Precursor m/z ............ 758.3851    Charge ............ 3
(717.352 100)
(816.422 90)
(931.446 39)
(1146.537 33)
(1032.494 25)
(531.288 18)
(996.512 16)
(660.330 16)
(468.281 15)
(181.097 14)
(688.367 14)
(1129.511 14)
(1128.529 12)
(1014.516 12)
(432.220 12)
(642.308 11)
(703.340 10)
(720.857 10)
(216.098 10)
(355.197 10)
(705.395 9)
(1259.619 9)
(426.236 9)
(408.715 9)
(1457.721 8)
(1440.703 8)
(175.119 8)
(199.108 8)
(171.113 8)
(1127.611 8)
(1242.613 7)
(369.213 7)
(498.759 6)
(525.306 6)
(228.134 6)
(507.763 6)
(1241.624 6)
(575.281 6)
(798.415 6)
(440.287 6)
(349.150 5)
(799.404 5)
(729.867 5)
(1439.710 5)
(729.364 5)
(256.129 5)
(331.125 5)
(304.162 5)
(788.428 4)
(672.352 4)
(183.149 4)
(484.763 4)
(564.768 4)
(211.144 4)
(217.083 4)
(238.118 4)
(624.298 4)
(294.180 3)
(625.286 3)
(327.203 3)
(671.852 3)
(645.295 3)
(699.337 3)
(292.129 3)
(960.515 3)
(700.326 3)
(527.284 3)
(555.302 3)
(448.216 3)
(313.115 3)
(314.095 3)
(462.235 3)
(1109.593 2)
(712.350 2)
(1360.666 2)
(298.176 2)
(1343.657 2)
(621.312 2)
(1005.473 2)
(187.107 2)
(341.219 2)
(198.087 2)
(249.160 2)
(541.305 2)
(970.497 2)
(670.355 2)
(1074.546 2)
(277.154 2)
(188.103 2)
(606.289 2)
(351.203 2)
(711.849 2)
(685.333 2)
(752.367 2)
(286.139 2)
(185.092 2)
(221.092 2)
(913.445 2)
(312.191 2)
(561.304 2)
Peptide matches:
* LPSAVGYQPTLNTDVGEVQER [99%]
Mods: none; Elemental formula: C98H157N27O35; Calculated monoisotopic mass: 2272.1335 Da; Mass error: -0.0 ppm; Intensity explained: 86%; Backbone bonds with an ion: 19 of 20
Assigned peaks: y1 at 175.119; y2 at 304.162; y3 at 432.220; y4 at 531.288; y5 at 660.330; y6 at 717.352; y7 2+ at 408.715; y8 at 931.446; y9 at 1032.494; y10 at 1146.537; y11 at 1259.619; y12 at 1360.666; y13 2+ at 729.364; b2 at 211.144; b3 at 298.176; b4 at 369.213; b5 at 468.281; b6 at 525.306; b7 at 688.367; b8 at 816.422; b10 at 1014.516; b11 at 1127.611; b14 at 1457.721; y6-H2O at 699.337; y6-NH3 at 700.326; y10-H2O at 1128.529; y10-NH3 at 1129.511; y10-H2O 2+ at 564.768; y11-H2O 2+ at 621.312; y13-NH3 2+ at 720.857; b4-H2O at 351.203; b7-H2O at 670.355; b8-H2O at 798.415; b8-NH3 at 799.404; b10-H2O at 996.512; b11-H2O at 1109.593; b14-H2O at 1439.710; b14-NH3 at 1440.703; a2 at 183.149; a4 at 341.219; a5 at 440.287; a8 at 788.428; int(AV) at 171.113; int(PT-H2O) at 181.097; int(PS) at 185.092; int(NT-CO) at 188.103; int(NT-H2O) at 198.087; int(PT) at 199.108; int(NT) at 216.098; int(TD) at 217.083; int(GY) at 221.092; int(LN) at 228.134; int(PSA-H2O) at 238.118; int(PSA) at 256.129; int(VGE) at 286.139; int(YQ) at 292.129; int(PTL-H2O) at 294.180; int(PTL) at 312.191; int(NTD-H2O) at 313.115; int(NTD) at 331.125; int(GYQ) at 349.150; int(PSAV) at 355.197; int(PTLN) at 426.236; int(VGYQ) at 448.216; int(PTLNT) at 527.284; int(PSAVGY) at 575.281; int(PTLNTD) at 642.308; y13 2+ iso1 at 729.867

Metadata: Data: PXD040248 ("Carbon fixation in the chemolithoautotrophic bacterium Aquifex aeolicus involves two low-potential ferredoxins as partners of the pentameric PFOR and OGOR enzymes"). The sample was prepared from Aquifex aeolicus. Sample details: strain: VF5; material: cells; medium: SME mineral medium with thiosulfate under H2/CO2; time: late exponential phase; extract: total protein extract (5% SDS), S-Trap digestion. The proteins had been digested by trypsin. MS2 spectra: HCD, acquired on Q Exactive.